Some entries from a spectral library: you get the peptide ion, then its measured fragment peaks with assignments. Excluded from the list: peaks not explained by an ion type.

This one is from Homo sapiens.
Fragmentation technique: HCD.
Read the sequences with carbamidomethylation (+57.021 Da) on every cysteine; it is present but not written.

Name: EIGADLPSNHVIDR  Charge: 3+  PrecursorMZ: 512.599
1. m/z 175.119; relInt 27; label y1+
2. m/z 215.138; relInt 64; label a2+
3. m/z 225.123; relInt 14; label b2-H2O+
4. m/z 244.092; relInt 48; label internal GAD
5. m/z 282.142; relInt 17; label b3-H2O+
6. m/z 403.229; relInt 18; label y3+
7. m/z 420.721; relInt 14; label y7++
8. m/z 460.733; relInt 9; label y8-NH3++
9. m/z 469.245; relInt 100; label y8++
10. m/z 502.298; relInt 12; label y4+
11. m/z 525.790; relInt 13; label y9++
12. m/z 639.363; relInt 15; label y5+
13. m/z 647.331; relInt 9; label y12++
14. m/z 753.398; relInt 9; label y6+
15. m/z 840.434; relInt 26; label y7+
16. m/z 937.483; relInt 78; label y8+
Probability correct: 99%

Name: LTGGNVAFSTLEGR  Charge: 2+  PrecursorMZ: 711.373
1. m/z 120.081; relInt 9; label imm F
2. m/z 143.117; relInt 6; label internal VA-CO
3. m/z 159.076; relInt 5; label internal TG
4. m/z 171.113; relInt 5; label internal VA
5. m/z 175.118; relInt 5; label y1+
6. m/z 187.144; relInt 17; label a2+
7. m/z 215.139; relInt 12; label b2+
8. m/z 229.093; relInt 11; label internal GGN
9. m/z 232.140; relInt 16; label y2+
10. m/z 254.150; relInt 5; label b3-H2O+
11. m/z 328.161; relInt 5; label internal GGNV
12. m/z 330.140; relInt 8; label internal TGGN
13. m/z 361.183; relInt 8; label y3+
14. m/z 426.197; relInt 12; label b5-NH3+
15. m/z 443.224; relInt 6; label b5+
16. m/z 525.267; relInt 5; label b6-NH3+
17. m/z 575.314; relInt 8; label y5+
18. m/z 662.345; relInt 33; label y6+
19. m/z 809.413; relInt 54; label y7+
20. m/z 880.451; relInt 100; label y8+
21. m/z 979.518; relInt 21; label y9+
22. m/z 1093.560; relInt 11; label y10+
23. m/z 1150.581; relInt 9; label y11+
24. m/z 1207.605; relInt 37; label y12+
25. m/z 1308.646; relInt 6; label y13+
Probability correct: 99%

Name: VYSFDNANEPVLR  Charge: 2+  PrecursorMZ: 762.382
1. m/z 120.082; relInt 13; label imm F
2. m/z 136.077; relInt 89; label imm Y
3. m/z 158.094; relInt 4; label y1-NH3+
4. m/z 169.135; relInt 7; label internal PV-CO
5. m/z 175.120; relInt 29; label y1+
6. m/z 197.130; relInt 8; label internal PV
7. m/z 207.114; relInt 24; label internal SF-CO
8. m/z 230.078; relInt 5; label internal DN
9. m/z 235.109; relInt 6; label internal SF
10. m/z 235.146; relInt 66; label a2+
11. m/z 251.105; relInt 10; label internal YS
12. m/z 263.141; relInt 23; label b2+
13. m/z 271.178; relInt 3; label y2-NH3+
14. m/z 288.205; relInt 11; label y2+
15. m/z 332.126; relInt 5; label internal SFD-H2O
16. m/z 332.163; relInt 15; label b3-H2O+
17. m/z 350.135; relInt 4; label internal SFD
18. m/z 350.174; relInt 10; label b3+
19. m/z 467.302; relInt 11; label y4-NH3+
20. m/z 484.328; relInt 100; label y4+
21. m/z 595.366; relInt 8; label y5-H2O+
22. m/z 613.373; relInt 20; label y5+
23. m/z 710.391; relInt 7; label y6-NH3+
24. m/z 727.414; relInt 41; label y6+
25. m/z 798.452; relInt 27; label y7+
26. m/z 895.472; relInt 8; label y8-NH3+
27. m/z 912.497; relInt 31; label y8+
28. m/z 1010.498; relInt 4; label y9-NH3+
29. m/z 1027.525; relInt 30; label y9+
30. m/z 1174.594; relInt 12; label y10+
31. m/z 1261.623; relInt 20; label y11+
Probability correct: 99%

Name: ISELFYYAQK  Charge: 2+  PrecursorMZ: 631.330
1. m/z 120.081; relInt 30; label imm F
2. m/z 129.103; relInt 17; label y1-H2O+
3. m/z 130.087; relInt 9; label y1-NH3+
4. m/z 136.076; relInt 29; label imm Y
5. m/z 147.113; relInt 17; label y1+
6. m/z 173.129; relInt 46; label a2+
7. m/z 183.113; relInt 34; label b2-H2O+
8. m/z 189.087; relInt 8; label internal SE-CO
9. m/z 199.072; relInt 12; label internal SE-H2O
10. m/z 201.124; relInt 39; label b2+
11. m/z 215.139; relInt 12; label internal EL-CO
12. m/z 217.082; relInt 24; label internal SE
13. m/z 243.134; relInt 11; label internal EL
14. m/z 257.160; relInt 9; label y2-H2O+
15. m/z 258.144; relInt 18; label y2-NH3+
16. m/z 261.160; relInt 8; label internal LF
17. m/z 275.172; relInt 16; label y2+
18. m/z 283.143; relInt 7; label internal FY-CO
19. m/z 311.139; relInt 8; label internal FY
20. m/z 312.156; relInt 73; label b3-H2O+
21. m/z 327.133; relInt 8; label internal YY
22. m/z 330.166; relInt 57; label b3+
23. m/z 346.209; relInt 39; label y3+
24. m/z 474.202; relInt 11; label internal FYY
25. m/z 477.235; relInt 9; label internal SELF
26. m/z 509.273; relInt 53; label y4+
27. m/z 672.337; relInt 69; label y5+
28. m/z 819.404; relInt 100; label y6+
29. m/z 932.488; relInt 52; label y7+
30. m/z 1043.520; relInt 8; label y8-H2O+
31. m/z 1061.536; relInt 39; label y8+
32. m/z 1130.556; relInt 7; label y9-H2O+
33. m/z 1131.547; relInt 7; label y9-NH3+
34. m/z 1148.563; relInt 60; label y9+
Probability correct: 99%

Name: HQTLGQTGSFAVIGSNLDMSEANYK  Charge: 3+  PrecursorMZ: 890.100
1. m/z 120.082; relInt 45; label imm F
2. m/z 310.177; relInt 10; label y2+
3. m/z 372.192; relInt 10; label internal IGSN
4. m/z 403.202; relInt 20; label b8-H2O++
5. m/z 424.221; relInt 23; label y3+
6. m/z 446.720; relInt 30; label b9-H2O++
7. m/z 480.257; relInt 23; label b4+
8. m/z 495.258; relInt 28; label y4+
9. m/z 520.254; relInt 81; label b5-NH3+
10. m/z 529.262; relInt 24; label b10++
11. m/z 555.770; relInt 28; label b11-H2O++
12. m/z 564.779; relInt 52; label b11++
13. m/z 614.315; relInt 28; label b12++
14. m/z 624.303; relInt 22; label y5+
15. m/z 665.335; relInt 27; label b6+
16. m/z 711.333; relInt 38; label y6+
17. m/z 721.340; relInt 11; label y13++
18. m/z 766.398; relInt 11; label b7+
19. m/z 842.373; relInt 25; label y7+
20. m/z 892.436; relInt 46; label b9-H2O+
21. m/z 910.444; relInt 38; label b9+
22. m/z 957.404; relInt 57; label y8+
23. m/z 1070.488; relInt 28; label y9+
24. m/z 1128.553; relInt 91; label b11+
25. m/z 1227.615; relInt 77; label b12+
26. m/z 1271.565; relInt 31; label y11+
27. m/z 1311.574; relInt 17; label y12-NH3+
28. m/z 1328.584; relInt 100; label y12+
29. m/z 1340.704; relInt 24; label b13+
30. m/z 1441.673; relInt 30; label y13+
Probability correct: 99%

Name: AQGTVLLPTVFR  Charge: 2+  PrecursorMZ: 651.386
1. m/z 175.120; relInt 12; label y1+
2. m/z 183.078; relInt 30; label b2-NH3+
3. m/z 200.104; relInt 25; label b2+
4. m/z 213.160; relInt 3; label internal VL
5. m/z 257.126; relInt 4; label b3+
6. m/z 280.167; relInt 4; label internal PTV-H2O
7. m/z 298.178; relInt 4; label internal PTV
8. m/z 322.189; relInt 4; label y2+
9. m/z 340.163; relInt 9; label b4-H2O+
10. m/z 552.314; relInt 4; label b6-H2O+
11. m/z 601.347; relInt 4; label y5-H2O+
12. m/z 602.335; relInt 5; label y5-NH3+
13. m/z 619.360; relInt 100; label y5+
14. m/z 732.444; relInt 59; label y6+
15. m/z 845.529; relInt 66; label y7+
16. m/z 944.598; relInt 33; label y8+
17. m/z 1045.646; relInt 9; label y9+
18. m/z 1102.665; relInt 43; label y10+
Probability correct: 99%